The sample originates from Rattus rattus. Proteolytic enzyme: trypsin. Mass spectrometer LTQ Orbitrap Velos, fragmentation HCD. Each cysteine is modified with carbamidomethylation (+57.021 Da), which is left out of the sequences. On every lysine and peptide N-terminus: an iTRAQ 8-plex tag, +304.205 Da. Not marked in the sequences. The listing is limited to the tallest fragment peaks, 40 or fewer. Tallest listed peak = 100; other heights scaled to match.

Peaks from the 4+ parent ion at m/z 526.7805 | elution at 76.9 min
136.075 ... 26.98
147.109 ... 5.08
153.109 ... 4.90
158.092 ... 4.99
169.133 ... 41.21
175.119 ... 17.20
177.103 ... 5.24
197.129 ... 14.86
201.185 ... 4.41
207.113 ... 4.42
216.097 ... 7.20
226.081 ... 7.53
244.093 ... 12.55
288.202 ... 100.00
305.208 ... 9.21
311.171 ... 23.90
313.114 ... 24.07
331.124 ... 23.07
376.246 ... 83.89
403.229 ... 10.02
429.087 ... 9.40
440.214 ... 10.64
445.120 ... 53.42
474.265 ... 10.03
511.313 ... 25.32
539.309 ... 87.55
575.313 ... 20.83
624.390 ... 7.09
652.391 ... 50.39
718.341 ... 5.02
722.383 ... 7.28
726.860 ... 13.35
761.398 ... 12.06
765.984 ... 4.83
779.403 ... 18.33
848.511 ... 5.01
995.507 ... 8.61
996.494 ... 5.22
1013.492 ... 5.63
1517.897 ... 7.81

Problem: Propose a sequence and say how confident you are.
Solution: AYLPVNESFGFTADLR (confidence 0.99)

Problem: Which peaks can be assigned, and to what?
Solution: 136.075 imm(Y), 158.092 y1-NH3, 169.133 internal PV-CO, 175.119 y1, 197.129 internal PV, 216.097 internal NE-CO, 226.081 internal NE-H2O, 244.093 internal NE, 288.202 y2, 305.208 cleaved tag, 311.171 internal PVN, 313.114 internal NES-H2O, 331.124 internal NES, 376.246 b1, 403.229 y3, 440.214 internal PVNE, 474.265 y4, 511.313 a2, 539.309 b2, 575.313 y5, 624.390 a3, 652.391 b3, 718.341 y13-NH3++, 722.383 y6, 726.860 y13++, 761.398 y7-H2O, 779.403 y7, 848.511 b5, 995.507 y9-H2O, 996.494 y9-H2O iso1, 1013.492 y9